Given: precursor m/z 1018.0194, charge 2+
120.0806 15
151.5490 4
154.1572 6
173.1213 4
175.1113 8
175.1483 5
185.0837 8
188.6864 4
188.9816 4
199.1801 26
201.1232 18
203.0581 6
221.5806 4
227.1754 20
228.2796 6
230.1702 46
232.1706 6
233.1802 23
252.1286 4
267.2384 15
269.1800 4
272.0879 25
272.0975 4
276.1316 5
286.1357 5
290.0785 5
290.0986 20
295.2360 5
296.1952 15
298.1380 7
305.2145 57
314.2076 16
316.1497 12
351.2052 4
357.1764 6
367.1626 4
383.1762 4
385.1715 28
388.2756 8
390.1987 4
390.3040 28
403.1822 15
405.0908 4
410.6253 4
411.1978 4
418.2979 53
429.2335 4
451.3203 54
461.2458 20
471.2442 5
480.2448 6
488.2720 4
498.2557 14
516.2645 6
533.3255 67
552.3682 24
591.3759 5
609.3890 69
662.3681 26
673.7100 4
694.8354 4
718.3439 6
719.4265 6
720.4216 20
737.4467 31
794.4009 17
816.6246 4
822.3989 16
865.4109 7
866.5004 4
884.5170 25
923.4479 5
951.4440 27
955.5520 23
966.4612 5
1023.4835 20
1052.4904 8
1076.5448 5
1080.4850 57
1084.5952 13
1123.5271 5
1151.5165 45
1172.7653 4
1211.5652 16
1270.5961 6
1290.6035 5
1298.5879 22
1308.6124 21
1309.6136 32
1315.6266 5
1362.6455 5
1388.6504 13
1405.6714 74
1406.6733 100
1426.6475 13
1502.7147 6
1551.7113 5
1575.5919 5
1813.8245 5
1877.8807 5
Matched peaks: 120.0806 [imm F], 290.0785 [internal EC[Carbamidomethyl]], 305.2145 [whole tag], 390.3040 [a1], 418.2979 [b1], 451.3203 [y1], 533.3255 [b2], 552.3682 [y2], 591.3759 [y3-18], 609.3890 [y3], 662.3681 [b3], 720.4216 [y4-17], 737.4467 [y4], 794.4009 [a4], 822.3989 [b4], 866.5004 [y5-18], 884.5170 [y5], 923.4479 [a5], 951.4440 [b5], 955.5520 [y6], 1052.4904 [a6], 1080.4850 [b6], 1084.5952 [y7], 1123.5271 [a7], 1151.5165 [b7], 1270.5961 [a8], 1298.5879 [b8], 1426.6475 [b9], 1502.7147 [y10]
Proposed sequence: [TMTpro]-LDEC[Carbamidomethyl]EEAFQGTK[TMTpro] (0.99)
PTMs: a TMTpro tag on the N-terminus, carbamidomethylation on C4 and a TMTpro tag on K12
Monoisotopic mass: 2034.0225 Da
Mass error: +0.9 ppm
Backbone bonds with an ion: 11 of 11
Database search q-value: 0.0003
From protein: Proteasome activator complex subunit 3 (PSME3, P61289)
Location: 89-100
Stretches of unproven order: none

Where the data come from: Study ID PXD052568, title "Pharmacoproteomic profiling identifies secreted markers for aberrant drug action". Material from Homo sapiens was analysed. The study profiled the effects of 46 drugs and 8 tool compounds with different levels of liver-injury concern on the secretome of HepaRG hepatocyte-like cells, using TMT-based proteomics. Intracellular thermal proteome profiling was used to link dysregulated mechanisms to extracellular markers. Secretome or cell samples prepared by SP3 with trypsin/LysC digestion, TMT or TMTpro labelling, and high-pH reversed-phase fractionation. Nano-LC C18 (50 cm) separation, data-dependent HCD on Q Exactive or Orbitrap Fusion Lumos. Recorded for this sample: strain: HepaRG. Proteolytic enzyme: trypsin.